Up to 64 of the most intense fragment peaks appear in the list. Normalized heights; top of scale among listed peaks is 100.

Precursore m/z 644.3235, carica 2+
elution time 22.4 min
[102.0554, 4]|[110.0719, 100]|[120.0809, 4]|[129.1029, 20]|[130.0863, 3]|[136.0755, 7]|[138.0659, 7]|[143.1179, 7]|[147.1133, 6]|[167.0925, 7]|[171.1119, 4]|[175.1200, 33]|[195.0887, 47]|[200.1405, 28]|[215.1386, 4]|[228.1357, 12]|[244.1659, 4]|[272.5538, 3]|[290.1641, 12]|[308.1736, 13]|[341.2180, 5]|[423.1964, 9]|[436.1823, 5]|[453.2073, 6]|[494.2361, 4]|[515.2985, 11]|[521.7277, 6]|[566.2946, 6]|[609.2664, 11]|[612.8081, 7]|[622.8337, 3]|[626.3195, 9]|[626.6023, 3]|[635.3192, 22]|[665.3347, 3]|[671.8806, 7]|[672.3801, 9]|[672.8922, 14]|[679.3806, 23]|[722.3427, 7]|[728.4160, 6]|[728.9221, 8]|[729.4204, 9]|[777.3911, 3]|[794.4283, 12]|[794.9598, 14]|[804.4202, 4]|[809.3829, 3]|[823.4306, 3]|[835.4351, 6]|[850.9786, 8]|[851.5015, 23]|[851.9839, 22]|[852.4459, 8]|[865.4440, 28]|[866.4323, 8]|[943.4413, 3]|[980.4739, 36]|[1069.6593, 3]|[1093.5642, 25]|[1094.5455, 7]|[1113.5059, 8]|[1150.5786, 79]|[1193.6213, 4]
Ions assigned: 175.1200 (y1), 453.2073 (y3), 566.2946 (y4), 679.3806 (y5), 865.4440 (y7), 980.4739 (y8), 1093.5642 (y9), 1150.5786 (y10), 195.0887 (b2), 308.1736 (b3), 423.1964 (b4), 494.2361 (b5), 609.2664 (b6), 722.3427 (b7), 835.4351 (b8), 436.1823 (y3-NH3), 290.1641 (b3-H2O), 167.0925 (a2), 635.3192 (precursor-H2O++), 143.1179 (internal-GI-CO), 171.1119 (internal-GI), 110.0719 (H immonium), 136.0755 (Y immonium)
Peptide candidates:
1. HGIDADLIYDR - 99%
Calculated mass: 1286.6255 Da; Error: +5.4 ppm; Cleavages seen: 9 of 10; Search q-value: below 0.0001; From protein: Uroporphyrinogen decarboxylase (URO-D) (DEACI_2562, A0A8S0X5Z3); Residues: 293-303; Order not shown by the fragments: Y9-D10

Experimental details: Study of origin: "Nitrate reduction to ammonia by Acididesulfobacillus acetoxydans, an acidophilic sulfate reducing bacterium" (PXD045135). Sample: Acididesulfobacillus acetoxydans. Sample conditions: strain: DSM 29876; material: cells; medium: anoxic basal medium with glycerol and yeast extract; time: mid-exponential phase; treatment: nitrate as electron acceptor (20 mM nitrate). The protein sample was treated with trypsin for digestion. Run on Orbitrap Exploris 480, fragmented with HCD.